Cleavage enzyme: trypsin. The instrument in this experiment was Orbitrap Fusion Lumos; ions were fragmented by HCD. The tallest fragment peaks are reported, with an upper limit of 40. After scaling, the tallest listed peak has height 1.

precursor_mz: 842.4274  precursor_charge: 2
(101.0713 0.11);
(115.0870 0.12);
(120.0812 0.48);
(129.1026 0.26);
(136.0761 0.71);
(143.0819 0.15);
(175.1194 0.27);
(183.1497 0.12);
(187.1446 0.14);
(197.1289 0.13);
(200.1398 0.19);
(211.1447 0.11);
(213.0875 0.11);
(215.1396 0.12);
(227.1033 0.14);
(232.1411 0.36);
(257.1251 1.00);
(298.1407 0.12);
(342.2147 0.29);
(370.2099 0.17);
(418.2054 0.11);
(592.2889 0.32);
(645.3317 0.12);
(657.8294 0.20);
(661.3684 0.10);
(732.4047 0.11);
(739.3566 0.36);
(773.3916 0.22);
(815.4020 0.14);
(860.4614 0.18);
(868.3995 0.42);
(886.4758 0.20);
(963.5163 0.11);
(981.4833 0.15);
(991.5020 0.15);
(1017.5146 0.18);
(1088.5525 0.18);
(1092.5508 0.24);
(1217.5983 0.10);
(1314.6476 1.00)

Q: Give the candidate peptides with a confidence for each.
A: AANLPEAMIQNIAN[Deamidated]GR 99%

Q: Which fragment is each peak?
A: 1314.6476 = y12, 257.1251 = b3, 232.1411 = y2, 342.2147 = a4, 175.1194 = y1, 773.3916 = y7, 886.4758 = y8, 657.8294 = y12(2+), 1088.5525 = y10, 1017.5146 = y9, 370.2099 = b4, 143.0819 = b2, 227.1033 = PE internal, 298.1407 = PEA internal, 115.0870 = a2, 645.3317 = y6, 183.1497 = LP-CO internal, 211.1447 = LP internal, 418.2054 = y4, 101.0713 = immonium Q, 1217.5983 = y11

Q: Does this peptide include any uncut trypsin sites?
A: No site was missed.

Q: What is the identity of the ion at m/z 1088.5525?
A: The peak at m/z 1088.5525 comes from y10, that is, the last 10 residues (AMIQNIANGR), charge 1+.

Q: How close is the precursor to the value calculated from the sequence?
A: The error is -0.4 ppm relative to the theoretical m/z of 842.4278.

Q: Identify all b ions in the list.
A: b2, b3 and b4.